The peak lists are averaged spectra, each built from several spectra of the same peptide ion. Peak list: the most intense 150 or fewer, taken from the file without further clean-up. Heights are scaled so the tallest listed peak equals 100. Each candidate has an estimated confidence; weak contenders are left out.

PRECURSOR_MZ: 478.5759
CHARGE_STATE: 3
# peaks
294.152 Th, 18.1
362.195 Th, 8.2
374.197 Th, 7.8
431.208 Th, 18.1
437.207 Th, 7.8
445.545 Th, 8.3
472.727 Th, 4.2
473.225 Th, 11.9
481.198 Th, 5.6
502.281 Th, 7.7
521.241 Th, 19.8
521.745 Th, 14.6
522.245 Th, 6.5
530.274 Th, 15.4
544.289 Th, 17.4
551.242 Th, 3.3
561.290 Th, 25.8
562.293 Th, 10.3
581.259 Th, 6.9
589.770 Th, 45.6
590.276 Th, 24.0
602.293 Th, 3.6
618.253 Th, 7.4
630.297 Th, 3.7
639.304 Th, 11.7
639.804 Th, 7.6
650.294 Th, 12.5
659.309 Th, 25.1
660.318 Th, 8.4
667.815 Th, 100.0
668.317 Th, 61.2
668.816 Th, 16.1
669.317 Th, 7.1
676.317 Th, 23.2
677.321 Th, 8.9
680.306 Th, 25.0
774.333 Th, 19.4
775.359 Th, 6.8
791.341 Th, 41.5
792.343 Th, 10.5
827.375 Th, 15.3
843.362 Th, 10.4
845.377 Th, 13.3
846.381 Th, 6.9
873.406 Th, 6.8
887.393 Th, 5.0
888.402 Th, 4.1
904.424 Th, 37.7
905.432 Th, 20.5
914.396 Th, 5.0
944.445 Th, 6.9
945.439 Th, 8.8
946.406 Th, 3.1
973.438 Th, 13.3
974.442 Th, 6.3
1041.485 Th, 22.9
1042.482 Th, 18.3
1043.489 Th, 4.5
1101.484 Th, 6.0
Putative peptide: VGVHHIDDAQQSK - 99%
PTMs: none
Chemical formula: C60H96N20O21
Share of listed intensity explained: 75%
Order not fixed by the main ion series: Q11-K13
Peak identities: 362.195 is y3+; 561.290 is y5+; 676.317 is y6+; 791.341 is y7+; 904.424 is y8+; 1041.485 is y9+; 521.241 is y9++; 589.770 is y10++; 639.304 is y11++; 667.815 is y12++; 445.545 is y12+++; 530.274 is b5+; 873.406 is b8+; 437.207 is b8++; 944.445 is b9+; 472.727 is b9++; 473.225 is y4-NH3+; 887.393 is y8-NH3+; 581.259 is y10-NH3++; 630.297 is y11-H2O++; 502.281 is a5+; 294.152 is GVH internal; 431.208 is GVHH internal; 481.198 is HIDD internal; 521.745 is y9++ isotope; 522.245 is y9++ 2nd isotope; 562.293 is y5+ isotope; 590.276 is y10++ isotope; 639.804 is y11++ isotope; 668.317 is y12++ isotope; 668.816 is y12++ 2nd isotope; 669.317 is y12++ 3rd isotope; 677.321 is y6+ isotope; 792.343 is y7+ isotope; 888.402 is y8-NH3+ isotope; 905.432 is y8+ isotope; 1042.482 is y9+ isotope; 1043.489 is y9+ 2nd isotope

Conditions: The biological source of the sample is Zea mays. Fragmentation type: CID.